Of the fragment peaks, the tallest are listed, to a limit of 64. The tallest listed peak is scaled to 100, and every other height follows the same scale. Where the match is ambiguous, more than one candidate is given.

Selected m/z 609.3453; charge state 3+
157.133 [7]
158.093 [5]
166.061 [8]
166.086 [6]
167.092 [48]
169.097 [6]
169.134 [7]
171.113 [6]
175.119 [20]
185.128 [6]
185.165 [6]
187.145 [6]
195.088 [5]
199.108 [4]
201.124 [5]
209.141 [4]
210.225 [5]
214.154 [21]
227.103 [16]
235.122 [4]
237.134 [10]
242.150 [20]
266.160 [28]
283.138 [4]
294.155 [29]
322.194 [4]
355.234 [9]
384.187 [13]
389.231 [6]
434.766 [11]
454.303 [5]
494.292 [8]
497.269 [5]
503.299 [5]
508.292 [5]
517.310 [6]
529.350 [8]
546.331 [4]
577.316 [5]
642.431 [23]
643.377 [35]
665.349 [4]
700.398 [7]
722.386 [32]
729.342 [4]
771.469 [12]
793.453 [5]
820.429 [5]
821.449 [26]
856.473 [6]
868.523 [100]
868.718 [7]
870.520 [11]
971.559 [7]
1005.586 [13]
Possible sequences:
- [Carbamidomethyl]-HVLTVDVHPELVALAR, 0.50
- H[Carbamidomethyl]VLTVDVHPELVALAR, 0.40
From protein: Protein-L-isoaspartate O-methyltransferase (pcm, Q1LJU4)
Measured neutral mass: 1825.014 Da
Peak identities, taking the likeliest candidate: y1 at 175.119 | y5 at 529.350 | y6 at 642.431 | y7 at 771.469 | y8 at 868.523 | y8^2+ at 434.766 | y9 at 1005.586 | y9^2+ at 503.299 | b1 at 195.088 | b2 at 294.155 | b4 at 508.292 | b6 at 722.386 | b7 at 821.449 | y1-17 at 158.093 | y9-18^2+ at 494.292 | b3-18 at 389.231 | a1 at 167.092 | a2 at 266.160 | a7 at 793.453 | internal AL-28 at 157.133 | internal VA at 171.113 | internal AL at 185.128 | internal PE-28 at 199.108 | internal TV at 201.124 | internal VH-28 at 209.141 | internal PE at 227.103 | internal VH at 237.134 | internal VALA at 355.234

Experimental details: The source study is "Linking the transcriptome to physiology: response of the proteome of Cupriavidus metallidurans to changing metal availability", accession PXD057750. This one is from Cupriavidus metallidurans CH34. Sample details: medium: Tris-buffered mineral salt medium with sodium gluconate. Enzyme used for proteolysis: trypsin. Precursors were fragmented using HCD; instrument: Orbitrap Exploris 480.